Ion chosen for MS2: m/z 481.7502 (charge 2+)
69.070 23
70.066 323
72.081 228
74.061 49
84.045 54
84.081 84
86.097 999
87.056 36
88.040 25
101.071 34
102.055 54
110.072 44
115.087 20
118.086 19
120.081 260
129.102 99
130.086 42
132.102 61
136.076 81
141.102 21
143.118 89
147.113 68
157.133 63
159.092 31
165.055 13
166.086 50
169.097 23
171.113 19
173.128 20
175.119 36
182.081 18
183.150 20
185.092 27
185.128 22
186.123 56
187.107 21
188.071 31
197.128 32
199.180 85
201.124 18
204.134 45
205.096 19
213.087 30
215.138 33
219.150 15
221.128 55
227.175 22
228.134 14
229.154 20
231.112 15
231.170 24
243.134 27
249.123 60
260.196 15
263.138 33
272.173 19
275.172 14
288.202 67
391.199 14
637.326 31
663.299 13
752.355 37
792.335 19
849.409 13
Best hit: LPDSFDLR, 0.80
Observed mass: 961.486 Da
Ions assigned:
69.070 23 ?
70.066 323 imm(P)
72.081 228 ?
74.061 49 ?
84.045 54 ?
84.081 84 ?
86.097 999 imm(L/I)
87.056 36 ?
88.040 25 imm(D)
101.071 34 ?
102.055 54 ?
110.072 44 ?
115.087 20 ?
118.086 19 ?
120.081 260 imm(F)
129.102 99 ?
130.086 42 ?
132.102 61 ?
136.076 81 ?
141.102 21 ?
143.118 89 ?
147.113 68 ?
157.133 63 ?
159.092 31 ?
165.055 13 ?
166.086 50 ?
169.097 23 ?
171.113 19 ?
173.128 20 ?
175.119 36 y_1
182.081 18 ?
183.150 20 a_2
185.092 27 PD-CO internal
185.128 22 ?
186.123 56 ?
187.107 21 ?
188.071 31 ?
197.128 32 ?
199.180 85 ?
201.124 18 ?
204.134 45 ?
205.096 19 ?
213.087 30 PD internal
215.138 33 ?
219.150 15 ?
221.128 55 ?
227.175 22 ?
228.134 14 ?
229.154 20 ?
231.112 15 ?
231.170 24 ?
243.134 27 ?
249.123 60 ?
260.196 15 ?
263.138 33 ?
272.173 19 ?
275.172 14 ?
288.202 67 y_2
391.199 14 ?
637.326 31 y_5
663.299 13 ?
752.355 37 y_6
792.335 19 ?
849.409 13 y_7

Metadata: The material is from Danio rerio. Enzymatic digestion was performed using trypsin. Recorded on Q Exactive.